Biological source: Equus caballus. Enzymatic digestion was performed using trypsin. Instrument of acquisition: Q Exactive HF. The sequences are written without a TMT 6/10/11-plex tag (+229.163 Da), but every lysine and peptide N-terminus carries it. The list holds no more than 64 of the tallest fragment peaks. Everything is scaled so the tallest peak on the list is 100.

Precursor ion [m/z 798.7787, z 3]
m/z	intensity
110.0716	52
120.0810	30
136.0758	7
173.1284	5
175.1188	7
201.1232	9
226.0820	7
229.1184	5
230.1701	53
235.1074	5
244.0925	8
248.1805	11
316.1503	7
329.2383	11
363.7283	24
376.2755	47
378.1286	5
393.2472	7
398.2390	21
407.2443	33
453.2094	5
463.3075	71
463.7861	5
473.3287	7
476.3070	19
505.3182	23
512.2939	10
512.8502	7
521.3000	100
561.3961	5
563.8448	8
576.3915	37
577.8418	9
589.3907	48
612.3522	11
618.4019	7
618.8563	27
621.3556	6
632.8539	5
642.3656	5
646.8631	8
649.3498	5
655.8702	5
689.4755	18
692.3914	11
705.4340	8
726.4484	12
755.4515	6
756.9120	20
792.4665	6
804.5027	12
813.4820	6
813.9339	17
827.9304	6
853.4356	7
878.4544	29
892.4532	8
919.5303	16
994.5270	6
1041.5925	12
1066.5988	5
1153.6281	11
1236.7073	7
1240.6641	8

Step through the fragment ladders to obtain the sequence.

The neutral mass of the precursor (m/z 798.7787, 3+) is 2393.314 Da.

y series, C-terminal end first, starting from the mass of water plus a proton (19.018):
y1 376.2755: +357.2577 = K(+229.16)
y2 463.3075: +87.0320 = S
y3 576.3915: +113.0840 = L/I
y4 689.4755: +113.0840 = L/I
y5 804.5027: +115.0272 = D
y6 919.5303: +115.0276 = D
y7 1066.5988: +147.0685 = F
y8 1153.6281: +87.0293 = S
y9 1240.6641: +87.0360 = S
Step from the last y ion to MH+: 1153.66 = residues left unassigned

The b ions, taken from the N-terminus, build up from a proton (1.007):
b1 329.2383: +328.2310 = V with the terminal +229.16
b2 476.3070: +147.0687 = F
b3 589.3907: +113.0837 = L/I
b4 726.4484: +137.0577 = H
b5 813.4820: +87.0336 = S
b7 1041.5925: +228.1105 = maybe D + L/I, or E + V, or M + P; order not shown

Given the precursor mass, the b ion at 1041.5925 and the y ion at 1240.6641 break bonds that are 113.07 apart: L/I

What the steps support is VFLHS[228.1105]LSSFDDLLSK; they leave the rest open. L stands for leucine or isoleucine, which have the same mass.

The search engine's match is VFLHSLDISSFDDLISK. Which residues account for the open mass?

Gap 228.1105 -> LD (228.111)
Its calculated mass is 2393.325 Da, and the precursor gives 2393.314.

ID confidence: confident
Peak labels:
- 376.2755: y1
- 463.3075: y2
- 576.3915: y3
- 689.4755: y4
- 804.5027: y5
- 919.5303: y6
- 1066.5988: y7
- 1153.6281: y8
- 1240.6641: y9
- 329.2383: b1
- 476.3070: b2
- 589.3907: b3
- 726.4484: b4
- 363.7283: b4(2+)
- 813.4820: b5
- 407.2443: b5(2+)
- 463.7861: b6(2+)
- 1041.5925: b7
- 521.3000: b7(2+)
- 577.8418: b8(2+)
- 621.3556: b9(2+)
- 853.4356: b13(2+)
- 398.2390: b5-H2O(2+)
- 512.2939: b7-H2O(2+)
- 612.3522: b9-H2O(2+)
- 655.8702: b10-H2O(2+)
- 561.3961: a3
- 173.1284: SL-CO internal
- 201.1232: SL internal
- 229.1184: LD internal
- 235.1074: SF internal
- 316.1503: SLD internal
- 378.1286: FDD internal
- 453.2094: HSLD internal
- 110.0716: immonium H
- 120.0810: immonium F
- 230.1701: intact tag